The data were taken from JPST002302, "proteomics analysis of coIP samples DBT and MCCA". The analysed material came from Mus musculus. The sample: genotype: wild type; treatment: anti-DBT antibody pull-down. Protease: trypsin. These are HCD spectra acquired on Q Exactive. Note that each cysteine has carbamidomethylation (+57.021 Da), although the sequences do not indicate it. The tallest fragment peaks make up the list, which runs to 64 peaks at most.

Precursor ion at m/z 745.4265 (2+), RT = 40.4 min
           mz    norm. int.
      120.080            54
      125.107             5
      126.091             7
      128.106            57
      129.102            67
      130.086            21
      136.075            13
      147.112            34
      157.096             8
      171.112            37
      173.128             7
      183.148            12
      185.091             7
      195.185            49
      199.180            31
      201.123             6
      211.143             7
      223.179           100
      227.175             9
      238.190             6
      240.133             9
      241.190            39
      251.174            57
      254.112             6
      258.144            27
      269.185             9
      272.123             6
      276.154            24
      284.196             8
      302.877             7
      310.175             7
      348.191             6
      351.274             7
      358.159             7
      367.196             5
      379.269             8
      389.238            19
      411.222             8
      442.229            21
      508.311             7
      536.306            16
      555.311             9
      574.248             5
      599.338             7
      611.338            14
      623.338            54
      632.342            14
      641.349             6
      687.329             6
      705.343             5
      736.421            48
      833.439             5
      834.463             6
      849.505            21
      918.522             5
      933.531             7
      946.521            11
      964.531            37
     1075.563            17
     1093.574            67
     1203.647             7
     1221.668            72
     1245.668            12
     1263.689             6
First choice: [Acetyl]-ILKEDILSFLEK (likely, 75%); alternatively ILK[Acetyl]EDILSFLEK (unlikely, 5%)
Neutral mass: 1488.838 Da
Peak identities for the first candidate: 1221.67 is y10+ | 1093.57 is y9+ | 129.10 is y1-H2O+ | 128.11 is a1+ | 251.17 is b2-H2O+ | 120.08 is immonium F | 623.34 is y5+ | 736.42 is y6+ | 241.19 is a2+ | 964.53 is y8+ | 147.11 is y1+ | 199.18 is int IL-CO | 258.14 is y2-H2O+ | 276.15 is y2+ | 849.51 is y7+ | 130.09 is y1-NH3+ | 389.24 is y3+ | 1075.56 is y9-H2O+ | 536.31 is y4+ | 611.34 is y10++ | 946.52 is y8-H2O+ | 269.19 is b2+ | 227.18 is int IL | 379.27 is b3-H2O+ | 173.13 is int LS-CO | 1203.65 is y10-H2O+ | 508.31 is b4-H2O+ | 599.34 is b10-NH3++ | 358.16 is int EDI | 641.35 is b5+ | 348.19 is int LSF | 201.12 is int LS